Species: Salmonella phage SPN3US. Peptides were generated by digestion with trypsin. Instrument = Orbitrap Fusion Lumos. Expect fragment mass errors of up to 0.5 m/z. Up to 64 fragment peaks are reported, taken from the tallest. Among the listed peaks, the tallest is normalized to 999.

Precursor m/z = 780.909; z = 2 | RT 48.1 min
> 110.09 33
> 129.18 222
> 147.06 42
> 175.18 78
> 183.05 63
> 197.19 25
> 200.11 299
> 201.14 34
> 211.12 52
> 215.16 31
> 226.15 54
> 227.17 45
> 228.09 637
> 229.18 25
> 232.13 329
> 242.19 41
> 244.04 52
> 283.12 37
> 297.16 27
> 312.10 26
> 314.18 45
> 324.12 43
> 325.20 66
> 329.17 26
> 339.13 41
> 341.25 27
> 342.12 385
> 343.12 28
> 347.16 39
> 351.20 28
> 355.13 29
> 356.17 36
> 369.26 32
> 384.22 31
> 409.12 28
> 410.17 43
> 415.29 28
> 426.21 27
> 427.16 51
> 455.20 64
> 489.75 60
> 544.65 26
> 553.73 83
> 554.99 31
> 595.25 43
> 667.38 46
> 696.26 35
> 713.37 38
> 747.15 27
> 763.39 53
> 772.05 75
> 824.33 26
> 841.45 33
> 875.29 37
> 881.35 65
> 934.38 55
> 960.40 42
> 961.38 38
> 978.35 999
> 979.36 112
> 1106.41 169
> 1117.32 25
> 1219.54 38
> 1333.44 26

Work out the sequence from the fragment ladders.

Converting the precursor at m/z 780.909 (2+) to neutral mass gives 1559.803 Da.

y fragments, read from the C-terminus, starting with one water and one proton (19.018):
y1 175.18: +156.16 = R
y2 232.13: +56.95 = G
y3 347.16: +115.03 = D
y5 595.25: +248.09 = perhaps F + T, or M(+15.99) + T (order unknown)
y6 696.26: +101.01 = T
y7 824.33: +128.07 = K/Q
y8 881.35: +57.02 = G
y9 978.35: +97.00 = P
y10 1106.41: +128.06 = K/Q
y11 1219.54: +113.13 = L/I
Remainder from the last y ion to MH+: 341.27 = a stretch that the mass alone does not identify

b ladder as read from the N-terminus, with a proton (1.007) as the base:
b2 228.09: +227.08 = perhaps A + R, or K/Q + V, or L/I + N (order unknown)
b3 342.12: +114.03 = N
b4 455.20: +113.08 = L/I

Combined: [gap 227.08]NL(K/Q)PG(K/Q)T[gap 248.09]DGR. These steps give only the mass of each gap. Any L could be I.

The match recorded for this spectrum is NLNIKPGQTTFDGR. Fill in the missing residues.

NL weighs 227.127, for the gap of 227.08.
TF weighs 248.116, for the gap of 248.09.
Total: 1559.806 Da calculated, 1559.803 Da from the precursor.

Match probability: 0.99
Peaks accounted for: 978.35 -> y9, 228.09 -> b2, 342.12 -> b3, 232.13 -> y2, 200.11 -> a2, 1106.41 -> y10, 979.36 -> y9 M+1, 553.73 -> y10++, 175.18 -> y1, 325.20 -> b3-NH3, 881.35 -> y8, 455.20 -> b4, 489.75 -> y9++, 211.12 -> b2-NH3, 427.16 -> a4, 667.38 -> y12++, 314.18 -> a3, 595.25 -> y5, 324.12 -> b3-H2O, 960.40 -> y9-H2O, 347.16 -> y3, 1219.54 -> y11, 696.26 -> y6, 329.17 -> y3-H2O, 824.33 -> y7